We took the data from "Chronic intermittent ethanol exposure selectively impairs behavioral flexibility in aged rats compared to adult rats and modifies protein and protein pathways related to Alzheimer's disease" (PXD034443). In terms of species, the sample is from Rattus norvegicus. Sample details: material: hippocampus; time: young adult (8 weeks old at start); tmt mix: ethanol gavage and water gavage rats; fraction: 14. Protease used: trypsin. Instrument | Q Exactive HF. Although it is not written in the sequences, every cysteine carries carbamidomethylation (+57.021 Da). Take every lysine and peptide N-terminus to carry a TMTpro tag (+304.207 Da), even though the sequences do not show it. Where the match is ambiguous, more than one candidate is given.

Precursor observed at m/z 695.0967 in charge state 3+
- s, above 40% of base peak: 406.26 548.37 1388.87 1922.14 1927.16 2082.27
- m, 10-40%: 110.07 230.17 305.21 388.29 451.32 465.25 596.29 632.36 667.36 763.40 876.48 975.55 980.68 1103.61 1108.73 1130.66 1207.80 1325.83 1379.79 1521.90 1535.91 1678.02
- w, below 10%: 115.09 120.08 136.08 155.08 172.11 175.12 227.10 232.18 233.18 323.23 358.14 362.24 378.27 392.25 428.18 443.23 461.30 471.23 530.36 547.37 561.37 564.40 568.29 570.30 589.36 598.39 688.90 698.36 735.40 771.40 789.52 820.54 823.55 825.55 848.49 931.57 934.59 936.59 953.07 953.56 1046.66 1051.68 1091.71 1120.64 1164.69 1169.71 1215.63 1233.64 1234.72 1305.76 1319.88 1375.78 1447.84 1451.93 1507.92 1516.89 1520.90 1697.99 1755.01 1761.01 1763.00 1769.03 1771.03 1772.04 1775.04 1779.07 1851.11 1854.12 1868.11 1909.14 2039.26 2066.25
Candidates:
- TPEMIVQKPK (secure, 99%)
Molecular formula: C76[13C]21H166N16[15N]6O24S | Calculated monoisotopic mass: 2082.2693 Da | Intensity explained: 37% | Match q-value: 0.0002 | Observed mass: 2082.268 Da | Residues whose order the peaks leave open: P2-E3
Ions assigned:
y(1)	451.32
y(2)	548.37
y(3)	980.68
y(4)	1108.73
y(5)	1207.80
y(7)	1451.93
y(9)	1678.02
b(1)	406.26
b(3)	632.36
b(4)	763.40
b(5)	876.48
b(6)	975.55
b(7)	1103.61
b(8)	1535.91
y(2)-H2O	530.36
y(4)-NH3	1091.71
a(1)	378.27
a(4)	735.40
a(5)	848.49
a(8)	1507.92
int PEM	358.14
int PEMI	471.23
int PEMIV	570.30
int PEMIVQ	698.36
cleaved tag	305.21